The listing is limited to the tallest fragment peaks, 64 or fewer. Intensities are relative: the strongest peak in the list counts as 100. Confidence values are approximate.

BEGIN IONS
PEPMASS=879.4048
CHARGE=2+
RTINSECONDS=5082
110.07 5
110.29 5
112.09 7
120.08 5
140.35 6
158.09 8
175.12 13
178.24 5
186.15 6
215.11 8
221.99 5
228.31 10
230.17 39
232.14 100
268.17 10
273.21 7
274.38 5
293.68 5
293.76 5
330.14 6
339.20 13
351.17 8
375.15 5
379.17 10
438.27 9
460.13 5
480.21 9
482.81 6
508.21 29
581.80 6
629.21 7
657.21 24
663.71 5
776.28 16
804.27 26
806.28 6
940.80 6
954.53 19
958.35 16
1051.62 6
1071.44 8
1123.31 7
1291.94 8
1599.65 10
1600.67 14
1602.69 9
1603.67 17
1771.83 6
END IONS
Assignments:
112.09 → Imm-R-NH3
120.08 → Imm-F
158.09 → y1-NH3
175.12 → y1
215.11 → y2-NH3
230.17 → cleaved tag
232.14 → y2
268.17 → int PGL
330.14 → y3-NH3
339.20 → int PGLA
351.17 → a1
379.17 → b1
438.27 → int PGLAV
480.21 → a2
508.21 → b2
629.21 → a3
657.21 → b3
776.28 → a4
804.27 → b4
954.53 → y10
958.35 → b6
1071.44 → b7
Suggested sequence: (tmt)-C(mmts)EC(mmts)FPGLAVGLDGR
Reliability: 99%
Close rivals: nothing close
Calculated monoisotopic mass: 1756.7972 Da
Share of listed intensity explained: 68%
Bonds covered: 8 of 13
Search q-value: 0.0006
Protein: Fibrillin-1 (FBN1, G1SKM2)
Species: Oryctolagus cuniculus
Residues whose order the peaks leave open: P5-G6, A8-D12

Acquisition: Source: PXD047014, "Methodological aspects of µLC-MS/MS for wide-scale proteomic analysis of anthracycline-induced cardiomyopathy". Species: Oryctolagus cuniculus. LV myocardium lysed in SDC/urea, TCEP/MMTS, acetone precipitation, Lys-C/trypsin digestion, TMT 10-plex labelling and pooling, high-pH reversed-phase fractionation, microflow (HALO C18, 1 mm) or nanoflow LC on Q Exactive Plus, positive mode MS2. Protease: trypsin. The experiment used HCD for fragmentation.